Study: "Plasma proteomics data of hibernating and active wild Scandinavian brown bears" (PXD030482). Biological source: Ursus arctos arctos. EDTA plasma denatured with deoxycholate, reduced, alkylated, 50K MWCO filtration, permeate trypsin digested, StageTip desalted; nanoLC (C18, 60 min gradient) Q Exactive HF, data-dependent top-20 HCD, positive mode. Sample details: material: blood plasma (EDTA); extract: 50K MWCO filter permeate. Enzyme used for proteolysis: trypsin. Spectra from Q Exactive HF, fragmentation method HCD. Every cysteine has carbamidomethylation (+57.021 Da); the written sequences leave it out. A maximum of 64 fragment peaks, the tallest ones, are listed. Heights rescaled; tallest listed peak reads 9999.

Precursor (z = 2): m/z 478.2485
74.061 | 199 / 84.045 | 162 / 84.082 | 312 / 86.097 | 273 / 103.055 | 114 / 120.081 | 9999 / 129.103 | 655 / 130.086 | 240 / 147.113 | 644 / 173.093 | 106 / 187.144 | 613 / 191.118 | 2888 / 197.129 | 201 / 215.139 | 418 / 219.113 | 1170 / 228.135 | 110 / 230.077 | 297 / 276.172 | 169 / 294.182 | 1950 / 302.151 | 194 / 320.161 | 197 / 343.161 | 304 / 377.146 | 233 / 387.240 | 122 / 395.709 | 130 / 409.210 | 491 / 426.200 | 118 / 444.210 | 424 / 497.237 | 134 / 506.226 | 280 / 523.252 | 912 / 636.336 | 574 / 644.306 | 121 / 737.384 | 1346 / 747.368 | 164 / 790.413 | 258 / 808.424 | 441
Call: FATLNDFK
Estimated confidence: 0.99
Theoretical neutral mass: 954.4811 Da
Error: +1.4 ppm
Intensity explained: 97%
Backbone bonds with an ion: 7 of 7
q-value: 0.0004
Neutral mass: 954.482 Da
Peak labels:
| m/z | ion |
|---|---|
| 120.081 | Imm-F |
| 191.118 | a2+ |
| 294.182 | y2+ |
| 737.384 | y6+ |
| 219.113 | b2+ |
| 523.252 | y4+ |
| 129.103 | y1-H2O+ |
| 147.113 | y1+ |
| 187.144 | int TL-CO |
| 636.336 | y5+ |
| 409.210 | y3+ |
| 808.424 | y7+ |
| 444.210 | int TLND |
| 215.139 | int TL |
| 84.082 | Imm-K-NH3 |
| 343.161 | int LND |
| 230.077 | int ND |
| 506.226 | y4-NH3+ |
| 86.097 | Imm-L/I |
| 790.413 | y7-H2O+ |
| 130.086 | y1-NH3+ |
| 377.146 | int NDF |
| 197.129 | int TL-H2O |
| 74.061 | Imm-T |
| 320.161 | b3+ |
| 302.151 | b3-H2O+ |
| 276.172 | y2-H2O+ |
| 395.709 | y7-H2O++ |
| 644.306 | b6-H2O+ |
| 228.135 | int LN |
| 173.093 | int AT |